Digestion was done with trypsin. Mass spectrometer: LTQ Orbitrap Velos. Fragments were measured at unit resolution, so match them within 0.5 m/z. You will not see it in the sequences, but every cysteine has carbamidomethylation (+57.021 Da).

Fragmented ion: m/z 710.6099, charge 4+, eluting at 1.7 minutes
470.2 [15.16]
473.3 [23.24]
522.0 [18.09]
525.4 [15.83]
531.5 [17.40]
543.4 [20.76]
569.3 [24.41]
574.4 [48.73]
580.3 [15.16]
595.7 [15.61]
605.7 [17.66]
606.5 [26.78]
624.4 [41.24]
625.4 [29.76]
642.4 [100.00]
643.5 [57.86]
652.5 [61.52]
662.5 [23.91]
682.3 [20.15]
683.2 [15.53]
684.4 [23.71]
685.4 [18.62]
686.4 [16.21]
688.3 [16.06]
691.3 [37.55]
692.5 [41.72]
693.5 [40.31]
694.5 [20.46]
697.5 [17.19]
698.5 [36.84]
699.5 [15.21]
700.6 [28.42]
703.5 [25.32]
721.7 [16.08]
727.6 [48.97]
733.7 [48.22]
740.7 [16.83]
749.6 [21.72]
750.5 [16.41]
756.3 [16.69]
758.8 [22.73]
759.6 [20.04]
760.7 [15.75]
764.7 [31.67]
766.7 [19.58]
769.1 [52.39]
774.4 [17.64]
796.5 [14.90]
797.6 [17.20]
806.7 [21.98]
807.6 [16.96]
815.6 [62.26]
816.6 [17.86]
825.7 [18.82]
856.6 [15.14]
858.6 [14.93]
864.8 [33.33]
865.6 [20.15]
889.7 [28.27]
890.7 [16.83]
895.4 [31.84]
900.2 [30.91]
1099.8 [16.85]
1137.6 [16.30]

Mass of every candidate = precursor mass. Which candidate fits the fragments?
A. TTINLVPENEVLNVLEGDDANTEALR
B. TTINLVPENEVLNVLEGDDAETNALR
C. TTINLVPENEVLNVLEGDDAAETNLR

The answer is B. In terms of matched b and y ions, the counts are 12 for A, 14 for B and 12 for C.

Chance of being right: 0.99
Fragment ions:
| m/z | ion |
|---|---|
| 642.4 | b6 |
| 815.6 | y15^2 |
| 652.5 | y12^2 |
| 769.1 | b14^2 |
| 574.4 | y5 |
| 624.4 | b6-18 |
| 864.8 | y16^2 |
| 703.5 | y6 |
| 473.3 | y4 |
| 543.4 | b5 |
| 825.7 | b15^2 |
| 774.4 | y7 |
| 531.5 | y10^2 |
| 1099.8 | y20^2 |
| 525.4 | b5-18 |